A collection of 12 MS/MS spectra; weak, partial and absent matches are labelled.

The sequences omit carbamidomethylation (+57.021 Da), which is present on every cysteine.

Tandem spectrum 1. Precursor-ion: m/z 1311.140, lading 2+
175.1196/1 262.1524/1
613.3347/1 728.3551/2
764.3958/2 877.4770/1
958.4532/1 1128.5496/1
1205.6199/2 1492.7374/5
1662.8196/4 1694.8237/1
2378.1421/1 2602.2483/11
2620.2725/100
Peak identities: 175.1196 y1; 262.1524 y2; 613.3347 b5; 728.3551 b6; 764.3958 y7; 877.4770 y8; 958.4532 b8; 1128.5496 b10; 1205.6199 y11; 1492.7374 y14; 1662.8196 y16; 2620.2725 p
Suggested sequence: LQNKEDTEGLGTEAQELSSQTVSR as its M+1 isotope [90%]
PTMs: none
Calculated monoisotopic mass: 2619.2624 Da
From protein: Inner centromere protein (INCENP, P53352)
Species: Gallus gallus
Neutral mass: 2620.265 Da (M+1 peak)

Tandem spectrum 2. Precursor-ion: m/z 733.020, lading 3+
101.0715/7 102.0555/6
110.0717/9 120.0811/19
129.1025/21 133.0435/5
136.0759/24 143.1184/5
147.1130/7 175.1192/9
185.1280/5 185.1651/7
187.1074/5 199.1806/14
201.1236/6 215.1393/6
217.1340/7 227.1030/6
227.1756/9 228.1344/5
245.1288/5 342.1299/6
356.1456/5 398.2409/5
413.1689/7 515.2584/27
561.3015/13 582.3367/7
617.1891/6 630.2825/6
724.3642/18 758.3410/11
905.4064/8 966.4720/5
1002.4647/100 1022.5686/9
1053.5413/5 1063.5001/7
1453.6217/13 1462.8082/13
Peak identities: 101.0715 imm Q; 102.0555 imm E; 120.0811 imm F; 175.1192 y1; 199.1806 a2; 201.1236 internal SI; 217.1340 internal PF-CO; 227.1030 internal PE; 227.1756 b2; 245.1288 internal PF; 342.1299 internal PDE; 356.1456 internal PEE; 413.1689 internal PDEA; 515.2584 y4; 630.2825 y5; 758.3410 y6; 905.4064 y7; 1002.4647 y8; 1063.5001 b10-H2O
Suggested sequence: LLPDEAPEESIPFQDPNER as its M+1 isotope [90%]
PTMs: none
Calculated monoisotopic mass: 2195.0382 Da
From protein: Multifunctional protein CAD (CAD, A0A8V0Y085)
Species: Gallus gallus
Neutral mass: 2196.038 Da (M+1 peak)

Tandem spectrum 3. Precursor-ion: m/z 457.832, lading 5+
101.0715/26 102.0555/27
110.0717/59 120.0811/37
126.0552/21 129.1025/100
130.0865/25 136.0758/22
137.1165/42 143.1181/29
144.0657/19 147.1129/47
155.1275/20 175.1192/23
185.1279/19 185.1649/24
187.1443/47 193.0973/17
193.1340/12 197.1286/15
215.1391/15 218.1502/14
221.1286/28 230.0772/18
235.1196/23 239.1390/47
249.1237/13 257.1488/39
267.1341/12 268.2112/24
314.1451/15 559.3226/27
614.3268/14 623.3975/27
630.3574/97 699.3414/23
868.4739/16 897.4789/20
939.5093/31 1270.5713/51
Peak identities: none made
Suggested sequence: unassigned
Neutral mass: 2284.124 Da

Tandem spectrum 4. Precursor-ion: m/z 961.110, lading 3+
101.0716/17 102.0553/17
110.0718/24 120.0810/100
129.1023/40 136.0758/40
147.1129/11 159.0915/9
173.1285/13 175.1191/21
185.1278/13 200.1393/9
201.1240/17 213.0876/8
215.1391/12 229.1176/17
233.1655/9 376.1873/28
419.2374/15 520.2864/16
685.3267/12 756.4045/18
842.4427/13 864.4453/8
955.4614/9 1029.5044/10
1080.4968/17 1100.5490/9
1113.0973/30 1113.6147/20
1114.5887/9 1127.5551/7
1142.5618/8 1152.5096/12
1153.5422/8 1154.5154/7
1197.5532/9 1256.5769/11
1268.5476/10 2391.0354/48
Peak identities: 102.0553 imm E; 110.0718 imm H; 120.0810 imm F; 136.0758 imm Y; 175.1191 y1; 201.1240 a2; 229.1176 b2; 376.1873 b3; 419.2374 y3; 520.2864 y4; 756.4045 y6; 1080.4968 y18++; 1152.5096 y20++; 2391.0354 y21
Suggested sequence: LDFLSGSSDAYDFNFEESVHVTPFR as its M+2 isotope [90%]
PTMs: none
Calculated monoisotopic mass: 2878.3086 Da
From protein: Shugoshin 1 (SGO1, A0A8V0XA15)
Species: Gallus gallus
Neutral mass: 2880.308 Da (M+2 peak)

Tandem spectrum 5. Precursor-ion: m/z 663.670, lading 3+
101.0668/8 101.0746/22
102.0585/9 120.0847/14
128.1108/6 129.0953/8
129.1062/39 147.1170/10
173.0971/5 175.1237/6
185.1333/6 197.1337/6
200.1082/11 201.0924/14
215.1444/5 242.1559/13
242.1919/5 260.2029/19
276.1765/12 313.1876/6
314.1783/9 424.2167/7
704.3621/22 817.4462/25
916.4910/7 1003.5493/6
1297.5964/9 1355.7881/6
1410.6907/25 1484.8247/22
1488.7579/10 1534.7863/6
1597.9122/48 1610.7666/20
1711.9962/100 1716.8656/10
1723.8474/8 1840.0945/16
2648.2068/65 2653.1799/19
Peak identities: 704.3621 y6; 817.4462 y7; 1003.5493 y9
Suggested sequence: TAEEIWQQSVIGDYLAR(+10) [60%] or another sequence or form [40%]
Neutral mass: 1987.988 Da

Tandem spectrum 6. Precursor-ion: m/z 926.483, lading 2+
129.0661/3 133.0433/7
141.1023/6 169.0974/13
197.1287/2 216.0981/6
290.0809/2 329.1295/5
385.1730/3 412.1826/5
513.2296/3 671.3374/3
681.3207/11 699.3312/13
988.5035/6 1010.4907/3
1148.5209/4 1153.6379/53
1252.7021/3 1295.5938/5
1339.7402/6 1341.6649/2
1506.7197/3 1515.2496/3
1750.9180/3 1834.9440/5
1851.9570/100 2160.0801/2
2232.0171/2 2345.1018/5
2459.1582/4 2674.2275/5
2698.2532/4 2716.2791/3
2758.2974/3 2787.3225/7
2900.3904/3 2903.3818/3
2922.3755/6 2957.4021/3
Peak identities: 385.1730 b4; 412.1826 internal PGEQ; 513.2296 b5; 671.3374 a7; 681.3207 b7-H2O; 699.3312 b7; 1153.6379 y10; 1252.7021 y11; 1339.7402 y12; 1750.9180 y16; 1851.9570 p
Suggested sequence: TPGEQSVPALNLQNAFR(+10) [90%]
PTMs: a heavy SILAC label on R17
Calculated monoisotopic mass: 1850.9514 Da
From protein: FACT complex subunit (A0A8V0X2U7)
Species: Gallus gallus
Neutral mass: 1850.951 Da

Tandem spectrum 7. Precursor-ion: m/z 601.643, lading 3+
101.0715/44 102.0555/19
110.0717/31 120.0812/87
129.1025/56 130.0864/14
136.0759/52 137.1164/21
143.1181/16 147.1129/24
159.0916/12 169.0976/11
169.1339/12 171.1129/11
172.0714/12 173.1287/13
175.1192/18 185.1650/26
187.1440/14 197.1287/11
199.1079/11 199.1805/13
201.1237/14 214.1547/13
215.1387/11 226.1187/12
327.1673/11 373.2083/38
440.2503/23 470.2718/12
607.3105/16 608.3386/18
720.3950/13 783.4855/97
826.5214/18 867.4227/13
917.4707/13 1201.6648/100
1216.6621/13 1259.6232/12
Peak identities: 101.0715 imm Q; 102.0555 imm E; 120.0812 imm F; 129.1025 y1-H2O; 130.0864 y1-NH3; 147.1129 y1; 171.1129 a2; 199.1079 b2; 327.1673 b3; 373.2083 y3; 440.2503 b4; 607.3105 y5; 608.3386 b6; 720.3950 y6; 867.4227 y7
Suggested sequence: TPQIPAAQQM(ox)LSFPEK as its M+1 isotope [98%]
PTMs: oxidation on M10
Calculated monoisotopic mass: 1800.9080 Da
From protein: SWI/SNF related BAF chromatin remodeling complex subunit C1 (SMARCC1, A0A8V1ADU0)
Species: Gallus gallus
Neutral mass: 1801.907 Da (M+1 peak)

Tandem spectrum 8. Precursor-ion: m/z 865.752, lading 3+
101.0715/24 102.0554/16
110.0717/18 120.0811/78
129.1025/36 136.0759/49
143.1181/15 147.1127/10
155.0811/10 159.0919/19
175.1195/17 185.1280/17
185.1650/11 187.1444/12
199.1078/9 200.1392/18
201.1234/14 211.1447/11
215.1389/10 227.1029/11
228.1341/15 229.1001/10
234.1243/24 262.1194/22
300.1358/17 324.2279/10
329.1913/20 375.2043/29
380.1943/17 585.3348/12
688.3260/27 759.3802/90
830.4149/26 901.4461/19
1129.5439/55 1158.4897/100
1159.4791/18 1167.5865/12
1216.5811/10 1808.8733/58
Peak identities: 102.0554 imm E; 120.0811 imm F; 155.0811 b2-H2O; 175.1195 y1; 329.1913 y3; 380.1943 y7++; 585.3348 b6; 759.3802 y7; 830.4149 y8; 901.4461 y9
Suggested sequence: ATEGILFCNLELSPM(ox)AAPGFEPGR as its M+2 isotope [80%] or ATEGILFCN(deam)LELSPM(ox)AAPGFEPGR as its M+1 isotope [5%]
From protein: Exosome complex component RRP45 (EXOSC9, Q6B7Z6)
Species: Gallus gallus
Neutral mass: 2594.234 Da (M+2 peak)

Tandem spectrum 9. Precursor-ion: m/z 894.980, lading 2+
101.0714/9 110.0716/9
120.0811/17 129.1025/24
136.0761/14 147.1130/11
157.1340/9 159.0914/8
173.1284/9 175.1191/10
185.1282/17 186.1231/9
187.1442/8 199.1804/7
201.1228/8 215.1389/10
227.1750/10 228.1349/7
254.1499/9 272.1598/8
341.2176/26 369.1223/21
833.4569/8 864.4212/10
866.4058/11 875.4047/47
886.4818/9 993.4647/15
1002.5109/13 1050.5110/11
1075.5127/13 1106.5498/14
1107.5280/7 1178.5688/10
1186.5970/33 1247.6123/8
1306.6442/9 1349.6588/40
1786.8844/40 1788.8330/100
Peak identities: 101.0714 imm Q; 136.0761 imm Y; 185.1282 y1; 199.1804 a2; 227.1750 b2; 341.2176 b3; 886.4818 y8; 1186.5970 y11; 1349.6588 y12
Suggested sequence: LLNVYGDQTVDVSTVR(+10) [70%] or another sequence or form [30%]
Neutral mass: 1787.945 Da

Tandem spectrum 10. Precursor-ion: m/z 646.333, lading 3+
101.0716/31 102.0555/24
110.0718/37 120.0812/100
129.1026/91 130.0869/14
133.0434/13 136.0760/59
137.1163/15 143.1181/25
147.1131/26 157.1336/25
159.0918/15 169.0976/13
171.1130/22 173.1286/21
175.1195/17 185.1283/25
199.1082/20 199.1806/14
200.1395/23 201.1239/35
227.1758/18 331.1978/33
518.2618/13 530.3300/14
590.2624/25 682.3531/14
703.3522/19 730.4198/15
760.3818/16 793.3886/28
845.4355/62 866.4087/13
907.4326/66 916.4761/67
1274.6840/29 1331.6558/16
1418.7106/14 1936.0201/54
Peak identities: 101.0716 imm Q; 102.0555 imm E; 120.0812 imm F; 129.1026 y1-H2O; 130.0869 y1-NH3; 147.1131 y1; 157.1336 internal LA-CO; 169.0976 internal PA; 171.1130 a2; 185.1283 internal LA; 199.1082 b2; 200.1395 internal AK; 331.1978 y3; 518.2618 b5; 530.3300 y5; 793.3886 b7; 845.4355 y8; 907.4326 b8; 916.4761 y9
Suggested sequence: TPAFTFQNLADAEAKPSK as its M+1 isotope [99%]
PTMs: none
Calculated monoisotopic mass: 1934.9738 Da
From protein: E3 SUMO-protein ligase RanBP2 (LOC776067, A0A8V0YKW9)
Species: Gallus gallus
Neutral mass: 1935.977 Da (M+1 peak)

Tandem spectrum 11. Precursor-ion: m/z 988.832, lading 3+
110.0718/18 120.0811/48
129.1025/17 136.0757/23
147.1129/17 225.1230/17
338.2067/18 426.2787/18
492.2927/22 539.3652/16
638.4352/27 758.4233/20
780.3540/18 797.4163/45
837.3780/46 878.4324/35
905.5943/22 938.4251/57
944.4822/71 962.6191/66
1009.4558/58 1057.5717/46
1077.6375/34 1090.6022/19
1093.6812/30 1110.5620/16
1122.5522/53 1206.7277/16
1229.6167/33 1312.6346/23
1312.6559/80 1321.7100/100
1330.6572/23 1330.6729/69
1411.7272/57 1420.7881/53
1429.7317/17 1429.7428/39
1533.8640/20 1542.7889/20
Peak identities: 110.0718 imm H; 120.0811 imm F; 129.1025 y1-H2O; 147.1129 y1; 492.2927 b5; 780.3540 y7; 837.3780 y8; 938.4251 y9; 1009.4558 y10; 1090.6022 b11; 1122.5522 y11
Suggested sequence: AVHIAPVATMVFDSTSTLLATGGCDSTIK as its M+1 isotope [90%]
PTMs: only the fixed ones
Calculated monoisotopic mass: 2962.4780 Da
Neutral mass: 2963.474 Da (M+1 peak)

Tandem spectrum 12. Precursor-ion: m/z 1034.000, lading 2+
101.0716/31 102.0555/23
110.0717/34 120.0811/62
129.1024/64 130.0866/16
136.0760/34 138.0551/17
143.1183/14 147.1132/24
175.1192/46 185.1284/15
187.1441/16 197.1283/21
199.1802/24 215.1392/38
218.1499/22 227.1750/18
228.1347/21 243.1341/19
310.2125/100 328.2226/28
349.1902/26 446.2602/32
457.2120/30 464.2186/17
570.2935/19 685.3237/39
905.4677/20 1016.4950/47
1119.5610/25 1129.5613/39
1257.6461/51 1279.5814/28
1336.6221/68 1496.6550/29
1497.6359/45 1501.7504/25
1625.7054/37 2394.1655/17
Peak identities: 102.0555 imm E; 129.1024 y1-H2O; 130.0866 y1-NH3; 147.1132 y1; 187.1441 a2; 197.1283 b2-H2O; 215.1392 b2; 218.1499 y2; 310.2125 b3-H2O; 328.2226 b3; 446.2602 y4; 905.4677 y8; 1119.5610 y10; 1336.6221 y12; 1496.6550 y13; 1625.7054 y14
Suggested sequence: LTIIECGCDVNTMIDLAK as its M+1 isotope [99%]
PTMs: only the fixed ones
Calculated monoisotopic mass: 2064.9894 Da
From protein: BMS1, ribosome biosis factor (BMS1, A0A8V0YGR9)
Species: Gallus gallus
Neutral mass: 2065.985 Da (M+1 peak)

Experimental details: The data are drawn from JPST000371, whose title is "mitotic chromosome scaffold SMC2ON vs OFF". Sample: Gallus gallus. Peptides were generated by digestion with trypsin. Spectra were acquired on LTQ Orbitrap Velos.